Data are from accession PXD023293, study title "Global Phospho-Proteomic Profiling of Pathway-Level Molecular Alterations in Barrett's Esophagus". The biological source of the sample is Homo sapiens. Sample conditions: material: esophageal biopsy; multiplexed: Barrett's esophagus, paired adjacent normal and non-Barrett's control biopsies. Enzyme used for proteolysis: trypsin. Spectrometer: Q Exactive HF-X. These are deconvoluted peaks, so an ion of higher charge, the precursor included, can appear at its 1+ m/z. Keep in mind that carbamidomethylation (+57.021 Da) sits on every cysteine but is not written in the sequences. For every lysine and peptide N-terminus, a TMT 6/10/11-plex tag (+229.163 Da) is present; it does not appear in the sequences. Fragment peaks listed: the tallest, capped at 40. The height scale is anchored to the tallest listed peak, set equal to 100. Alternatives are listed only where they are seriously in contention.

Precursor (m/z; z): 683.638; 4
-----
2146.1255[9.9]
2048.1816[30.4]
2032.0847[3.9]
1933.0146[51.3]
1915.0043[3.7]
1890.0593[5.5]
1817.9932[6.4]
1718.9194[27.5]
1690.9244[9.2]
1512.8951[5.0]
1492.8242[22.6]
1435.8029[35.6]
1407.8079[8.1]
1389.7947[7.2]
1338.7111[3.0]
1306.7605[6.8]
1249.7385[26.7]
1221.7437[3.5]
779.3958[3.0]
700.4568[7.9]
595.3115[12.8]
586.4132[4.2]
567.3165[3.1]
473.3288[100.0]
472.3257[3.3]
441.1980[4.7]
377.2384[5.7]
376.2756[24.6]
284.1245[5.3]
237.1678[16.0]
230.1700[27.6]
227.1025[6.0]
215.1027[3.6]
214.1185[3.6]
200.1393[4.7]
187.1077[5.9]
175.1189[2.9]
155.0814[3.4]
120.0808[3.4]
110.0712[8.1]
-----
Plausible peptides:
1) FSMPSLKGEGPEVDVNLPK 99%
Modified residues: only the fixed ones
Chemical formula: C115[13C]12H206N25[15N]3O35S
Share of listed intensity explained: 87%
Cleavages seen: 14 of 18
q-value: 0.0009
Source protein: Neuroblast differentiation-associated protein AHNAK (AHNAK, Q09666)
Location: 1134-1152
Organism: Homo sapiens
Measured neutral mass: 2730.523 Da
Marked peaks:
mz,ion
120.0808,F immonium
155.0814,internal GP
187.1077,internal VD-CO
214.1185,internal VN
215.1027,internal VD
227.1025,internal PE
230.1700,intact tag
237.1678,y2(2+)
284.1245,internal EGP
376.2756,y1
377.2384,b1
441.1980,internal PEVD
473.3288,y2
567.3165,a3
586.4132,y3
595.3115,b3
700.4568,y4
779.3958,b5
1221.7437,a7
1249.7385,b7
1306.7605,b8
1407.8079,a9
1435.8029,b9
1492.8242,b10
1690.9244,a12
1718.9194,b12
1817.9932,b13
1915.0043,b14-H2O
1933.0146,b14
2032.0847,b15
2146.1255,b16